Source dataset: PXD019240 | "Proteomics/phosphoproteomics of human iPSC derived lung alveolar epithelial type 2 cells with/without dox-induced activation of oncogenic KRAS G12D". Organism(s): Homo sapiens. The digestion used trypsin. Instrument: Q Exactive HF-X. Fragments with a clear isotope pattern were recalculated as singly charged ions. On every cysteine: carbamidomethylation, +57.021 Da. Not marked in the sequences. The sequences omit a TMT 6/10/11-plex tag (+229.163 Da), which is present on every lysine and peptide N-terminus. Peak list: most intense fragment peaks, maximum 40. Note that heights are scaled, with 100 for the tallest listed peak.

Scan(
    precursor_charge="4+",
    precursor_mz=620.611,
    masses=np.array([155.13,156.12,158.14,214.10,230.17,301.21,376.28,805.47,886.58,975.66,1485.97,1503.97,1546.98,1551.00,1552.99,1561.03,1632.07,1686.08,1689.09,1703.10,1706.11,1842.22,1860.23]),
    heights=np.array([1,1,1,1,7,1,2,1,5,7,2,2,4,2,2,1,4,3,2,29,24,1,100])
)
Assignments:
y5 805.47
y3-H2O 2+ 301.21
tag ion 230.17
Peptide: FVVQNVSAQKDGEKSR, 60%; alternatively something else, 40%
Precursor neutral mass: 2478.415 Da